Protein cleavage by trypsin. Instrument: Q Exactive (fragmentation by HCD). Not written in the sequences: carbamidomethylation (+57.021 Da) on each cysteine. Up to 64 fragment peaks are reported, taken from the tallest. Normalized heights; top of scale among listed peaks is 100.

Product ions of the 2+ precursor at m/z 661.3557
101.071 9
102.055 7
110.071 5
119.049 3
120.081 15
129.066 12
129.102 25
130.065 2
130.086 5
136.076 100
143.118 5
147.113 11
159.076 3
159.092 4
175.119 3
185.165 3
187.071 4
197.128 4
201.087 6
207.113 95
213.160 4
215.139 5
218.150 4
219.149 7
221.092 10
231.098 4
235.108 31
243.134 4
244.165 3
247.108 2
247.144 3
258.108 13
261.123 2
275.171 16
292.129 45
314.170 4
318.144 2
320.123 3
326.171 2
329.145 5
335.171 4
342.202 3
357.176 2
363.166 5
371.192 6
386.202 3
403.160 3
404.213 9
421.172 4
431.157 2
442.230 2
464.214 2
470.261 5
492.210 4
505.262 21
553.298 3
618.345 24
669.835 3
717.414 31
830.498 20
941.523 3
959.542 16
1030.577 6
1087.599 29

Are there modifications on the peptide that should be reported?
No modification to report.

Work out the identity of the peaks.
147.11: y1, 218.15: y2, 275.17: y3, 404.21: y4, 505.26: y5, 618.35: y6, 717.41: y7, 830.50: y8, 959.54: y9, 1030.58: y10, 1087.60: y11, 235.11: b2, 292.13: b3, 363.17: b4, 492.21: b5, 129.10: y1-H2O, 130.09: y1-NH3, 386.20: y4-H2O, 941.52: y9-H2O, 207.11: a2, 335.17: a4, 464.21: a5, 101.07: int. GA-CO, 129.07: int. GA, 159.08: int. EG-CO, 185.17: int. IV-CO, 187.07: int. EG, 197.13: int. LT-H2O, 201.09: int. AE, 213.16: int. IV, 215.14: int. LT, 221.09: int. YG, 231.10: int. TE, 243.13: int. EI, 258.11: int. GAE, 314.17: int. AEI, 342.20: int. EIV, 371.19: int. GAEI, 421.17: int. YGAE, 102.06: imm(E), 136.08: imm(Y)

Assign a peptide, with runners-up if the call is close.
1. AYGAEIVLTEGAK: confident